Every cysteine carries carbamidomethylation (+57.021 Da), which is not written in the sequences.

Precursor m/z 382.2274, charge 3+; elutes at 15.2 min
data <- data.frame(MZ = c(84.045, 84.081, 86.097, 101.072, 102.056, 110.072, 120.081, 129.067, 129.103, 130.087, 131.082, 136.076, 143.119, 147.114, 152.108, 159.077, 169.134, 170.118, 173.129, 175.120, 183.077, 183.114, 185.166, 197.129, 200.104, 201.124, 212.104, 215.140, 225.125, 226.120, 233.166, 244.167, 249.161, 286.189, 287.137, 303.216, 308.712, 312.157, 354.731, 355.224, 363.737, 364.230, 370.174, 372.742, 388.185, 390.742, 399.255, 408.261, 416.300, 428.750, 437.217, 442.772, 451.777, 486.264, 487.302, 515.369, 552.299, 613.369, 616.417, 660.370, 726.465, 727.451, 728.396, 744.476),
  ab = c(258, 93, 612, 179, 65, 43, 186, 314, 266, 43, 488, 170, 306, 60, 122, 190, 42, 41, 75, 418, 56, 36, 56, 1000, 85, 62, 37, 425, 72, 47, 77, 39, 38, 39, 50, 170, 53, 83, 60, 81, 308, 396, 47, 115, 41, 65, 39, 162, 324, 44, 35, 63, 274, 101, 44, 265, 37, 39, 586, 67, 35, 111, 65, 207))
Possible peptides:
- EISAQTVIKR, probability 0.99
PTMs: none | Molecular formula: C49H89N15O16 | Intensity explained: 64% | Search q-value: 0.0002 | Observed mass: 1143.660 Da
Ion assignments: 84.045: E-H2O immonium; 84.081: K-NH3 immonium; 86.097: L/I immonium; 101.072: Q immonium; 102.056: a1; 131.082: int. SA-CO; 159.077: int. SA; 173.129: int. IS-CO; 175.120: y1; 183.114: int. IS-H2O; 200.104: int. AQ; 201.124: int. IS; 215.140: a2; 225.125: b2-H2O; 286.189: y2-NH3; 287.137: int. SAQ; 303.216: y2; 308.712: y5++; 312.157: b3-H2O; 363.737: y6-H2O++; 364.230: y6-NH3++; 372.742: y6++; 388.185: int. SAQT; 399.255: y7-H2O++; 408.261: y7++; 416.300: y3; 442.772: y8-H2O++; 451.777: y8++; 515.369: y4; 616.417: y5; 726.465: y6-H2O; 727.451: y6-NH3; 744.476: y6

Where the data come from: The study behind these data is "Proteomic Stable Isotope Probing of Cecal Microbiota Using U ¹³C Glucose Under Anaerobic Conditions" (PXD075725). Recorded for this sample: organism: mouse cecal microbiota; treatment: 100% U-13C glucose labelling; medium: deoxygenated M9 medium with 0.3 g/L sodium thioglycolate; setting: anaerobic incubation. Enzyme: trypsin. Instrument used: Orbitrap Fusion Lumos. Fragmentation used: HCD.